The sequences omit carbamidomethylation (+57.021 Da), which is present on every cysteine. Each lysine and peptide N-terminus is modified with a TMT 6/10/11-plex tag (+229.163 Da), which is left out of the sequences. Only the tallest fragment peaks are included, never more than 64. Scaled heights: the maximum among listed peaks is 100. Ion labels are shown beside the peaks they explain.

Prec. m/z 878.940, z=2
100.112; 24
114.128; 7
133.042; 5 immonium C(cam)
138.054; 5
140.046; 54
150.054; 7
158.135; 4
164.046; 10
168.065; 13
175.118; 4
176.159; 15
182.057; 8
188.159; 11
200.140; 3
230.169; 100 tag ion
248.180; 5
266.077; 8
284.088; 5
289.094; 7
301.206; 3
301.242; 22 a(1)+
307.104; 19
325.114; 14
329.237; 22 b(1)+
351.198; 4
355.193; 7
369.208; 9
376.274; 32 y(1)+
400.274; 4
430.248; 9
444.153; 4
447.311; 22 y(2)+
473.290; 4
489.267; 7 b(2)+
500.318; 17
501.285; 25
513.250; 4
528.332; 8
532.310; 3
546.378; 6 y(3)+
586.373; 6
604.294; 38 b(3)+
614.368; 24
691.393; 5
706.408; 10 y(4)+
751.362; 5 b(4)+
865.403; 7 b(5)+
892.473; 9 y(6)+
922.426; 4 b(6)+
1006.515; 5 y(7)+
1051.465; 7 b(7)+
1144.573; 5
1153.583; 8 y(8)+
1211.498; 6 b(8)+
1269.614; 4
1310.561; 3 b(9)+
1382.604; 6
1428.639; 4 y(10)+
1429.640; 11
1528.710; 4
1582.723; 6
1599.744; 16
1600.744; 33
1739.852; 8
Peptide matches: {"VCDFNGECVAK": "99%"}
PTMs: only the fixed ones; Elemental formula: C69[13C]8H123N17[15N]2O23S2; Monoisotopic mass: 1755.8690 Da; Explained intensity: 42%; Bond coverage: 10 of 10; Protein: EGF-like domain-containing protein (NEMVEDRAFT_v1g193237, A7ST24); Protein positions: 373-383; Species: Nematostella vectensis; Order not shown by the fragments: none

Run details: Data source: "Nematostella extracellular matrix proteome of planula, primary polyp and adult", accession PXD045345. The sample was sourced from Nematostella vectensis. Experimental condition: material: decellularized mesoglea (extracellular matrix). Digestion was done with trypsin. Which instrument? Q Exactive.